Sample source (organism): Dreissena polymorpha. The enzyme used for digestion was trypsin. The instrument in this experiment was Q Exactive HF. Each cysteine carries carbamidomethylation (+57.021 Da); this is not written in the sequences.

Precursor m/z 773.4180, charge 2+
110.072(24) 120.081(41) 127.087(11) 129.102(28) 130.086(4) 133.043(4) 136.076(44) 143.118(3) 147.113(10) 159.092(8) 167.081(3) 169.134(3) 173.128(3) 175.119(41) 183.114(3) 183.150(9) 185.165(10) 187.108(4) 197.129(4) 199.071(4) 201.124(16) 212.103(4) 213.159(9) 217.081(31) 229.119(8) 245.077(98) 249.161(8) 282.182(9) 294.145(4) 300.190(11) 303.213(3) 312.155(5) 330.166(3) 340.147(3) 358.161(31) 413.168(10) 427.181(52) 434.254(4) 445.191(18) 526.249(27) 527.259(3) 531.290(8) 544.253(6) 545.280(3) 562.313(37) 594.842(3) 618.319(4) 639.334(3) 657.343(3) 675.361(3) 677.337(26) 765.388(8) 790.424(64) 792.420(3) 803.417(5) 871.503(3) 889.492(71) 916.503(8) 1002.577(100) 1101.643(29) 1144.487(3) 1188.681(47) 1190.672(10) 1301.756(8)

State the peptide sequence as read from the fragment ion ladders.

Precursor (2+) at m/z 773.4180: neutral mass 1544.821 Da.

Reading the y ions from the C-terminus, with water plus a proton (19.018) as the start:
y1 175.119: +156.101 = R
y2 303.213: +128.094 = K
y3 434.254: +131.041 = M
y4 562.313: +128.059 = Q
y5 677.337: +115.024 = D
y6 790.424: +113.087 = L/I
y7 889.492: +99.068 = V
y8 1002.577: +113.085 = L/I
y9 1101.643: +99.066 = V
y10 1188.681: +87.038 = S
y11 1301.756: +113.075 = L/I
Delta (MH+ - last y): 244.07 = a gap that may be D + E, or M(+15.99) + P (this step gives no order)

b series, N-terminal end first, starting from the mass of a proton (1.007):
b2 245.077: +244.070 = a gap that may be D + E, or M(+15.99) + P (this step gives no order)
b3 358.161: +113.084 = L/I
b4 445.191: +87.030 = S
b6 657.343: +212.152 = a gap that may be L/I + V (this step gives no order)

Combined: <gap 244.070>LSVLVLDQMKR. These steps give only the mass of each gap. L = Leu or Ile.

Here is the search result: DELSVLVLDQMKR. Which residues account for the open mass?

DE accounts for the 244.070 gap (calc. 244.070).
Peptide mass: 1544.823 Da (calculated).

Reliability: 99%
Peaks accounted for: 173.128 -> internal LS-CO, 175.119 -> y1, 183.114 -> internal LS-H2O, 185.165 -> internal VL-CO, 187.108 -> internal SV, 201.124 -> internal LS, 213.159 -> internal VL, 217.081 -> a2, 229.119 -> internal LD, 245.077 -> b2, 282.182 -> internal LSV-H2O, 300.190 -> internal LSV, 303.213 -> y2, 330.166 -> a3, 340.147 -> b3-H2O, 358.161 -> b3, 427.181 -> b4-H2O, 434.254 -> y3, 445.191 -> b4, 526.249 -> b5-H2O, 562.313 -> y4, 594.842 -> y10^2+, 639.334 -> b6-H2O, 657.343 -> b6, 677.337 -> y5, 790.424 -> y6, 889.492 -> y7, 1002.577 -> y8, 1101.643 -> y9, 1188.681 -> y10, 1301.756 -> y11